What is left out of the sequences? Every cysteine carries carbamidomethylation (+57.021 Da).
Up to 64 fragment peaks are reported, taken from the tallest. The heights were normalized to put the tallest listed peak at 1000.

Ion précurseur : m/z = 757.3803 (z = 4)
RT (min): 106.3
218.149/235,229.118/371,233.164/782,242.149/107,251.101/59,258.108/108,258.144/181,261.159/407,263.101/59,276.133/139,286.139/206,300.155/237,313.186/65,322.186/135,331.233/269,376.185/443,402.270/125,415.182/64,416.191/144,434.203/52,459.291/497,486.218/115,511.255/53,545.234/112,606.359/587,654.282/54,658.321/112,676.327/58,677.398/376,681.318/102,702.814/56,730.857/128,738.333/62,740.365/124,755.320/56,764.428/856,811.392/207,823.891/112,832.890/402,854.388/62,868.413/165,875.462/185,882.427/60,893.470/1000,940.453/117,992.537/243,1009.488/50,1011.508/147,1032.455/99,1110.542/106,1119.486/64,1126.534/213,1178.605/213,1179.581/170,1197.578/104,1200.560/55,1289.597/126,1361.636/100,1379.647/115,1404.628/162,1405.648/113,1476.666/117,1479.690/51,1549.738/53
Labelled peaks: 218.149 = y2 +AK, 331.233 = y3 +L, 402.270 = y4 +A, 459.291 = y5 +G, 606.359 = y6 +F, 677.398 = y7 +A, 764.428 = y8 +S, 893.470 = y9 +E, 992.537 = y10 +V, 1178.605 = y12 +DA, 261.159 = b2 +LF, 376.185 = b3 +D, 755.320 = b6 +YDT, 854.388 = b7 +V, 1379.647 = b12, 1549.738 = b14 +VA, 832.890 = b15++ +D, 868.413 = b16++ +A, 875.462 = y9-H2O, 1361.636 = b12-H2O, 681.318 = b12-H2O++, 730.857 = b13-H2O++, 823.891 = b15-H2O++, 233.164 = a2, 229.118 = int. ID, 242.149 = int. GAL, 258.108 = int. ADA, 258.144 = int. SVA, 263.101 = int. FD, 276.133 = int. AFG, 286.139 = int. VAD, 300.155 = int. DAI, 313.186 = int. GALA, 415.182 = int. DAID
Top candidate: LFDYDTVTSHLSVADAIDAVESAFGALAK
Probability correct: 0.99
Formula: C136H208N32O46; Theoretical neutral mass: 3025.4920 Da; Mass error: +0.0 ppm; Explained intensity: 75%; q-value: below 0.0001; From protein: Ornithine cyclodeaminase (PTTT1_LOCUS48547, A0A8J9X9H9); Residues: 29-57; Species: Phaeodactylum tricornutum; Measured neutral mass: 3025.492 Da

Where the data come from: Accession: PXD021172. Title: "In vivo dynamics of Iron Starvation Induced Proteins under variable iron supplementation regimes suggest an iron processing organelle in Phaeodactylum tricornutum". This sample is of Phaeodactylum tricornutum origin. Sample details: material: cells. The protein sample was treated with trypsin for digestion. Data were collected on Q Exactive Plus.